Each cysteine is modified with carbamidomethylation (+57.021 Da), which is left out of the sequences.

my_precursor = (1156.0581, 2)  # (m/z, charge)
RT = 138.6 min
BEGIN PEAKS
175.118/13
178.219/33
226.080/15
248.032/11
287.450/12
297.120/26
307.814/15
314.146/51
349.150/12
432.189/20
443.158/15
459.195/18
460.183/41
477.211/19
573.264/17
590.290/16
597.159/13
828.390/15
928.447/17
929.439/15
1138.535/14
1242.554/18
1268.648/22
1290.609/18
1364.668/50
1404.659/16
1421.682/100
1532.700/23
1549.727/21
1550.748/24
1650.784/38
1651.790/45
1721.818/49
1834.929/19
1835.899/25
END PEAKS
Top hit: QNAYIATQGPLPETFGDFWR, 90%
Modifications: none
Chemical formula: C107H151N27O31
Calculated monoisotopic mass: 2310.1069 Da
Error: -2.3 ppm
Matched intensity: 71%
Cleavages seen: 9 of 19
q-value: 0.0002
Organism: Homo sapiens
Termini: one end was not made by the enzyme
Residues the ladder does not order: Q1-A3, P10-E13, T14-W19
Fragment matches:
ion	m/z
y1	175.118
b2-NH3	226.080
b3-NH3	297.120
b3	314.146
NAY internal	349.150
b4-H2O	459.195
b4-NH3	460.183
b4	477.211
b5-NH3	573.264
b5	590.290
y7	928.447
b9-H2O	929.439
y11	1364.668
y12-NH3	1404.659
y12	1421.682
y13-NH3	1532.700
y13	1549.727
y14	1650.784
y14 isotope	1651.790
y15	1721.818
y16	1834.929

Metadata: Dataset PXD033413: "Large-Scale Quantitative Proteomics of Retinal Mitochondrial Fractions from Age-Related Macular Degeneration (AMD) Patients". Organism(s): Homo sapiens. The sample: material: retinal pigment epithelium, organelle-enriched fraction; clinical group: early AMD (Minnesota Grading System stage 2). Digestion enzyme: trypsin. Measured on Orbitrap Fusion Lumos.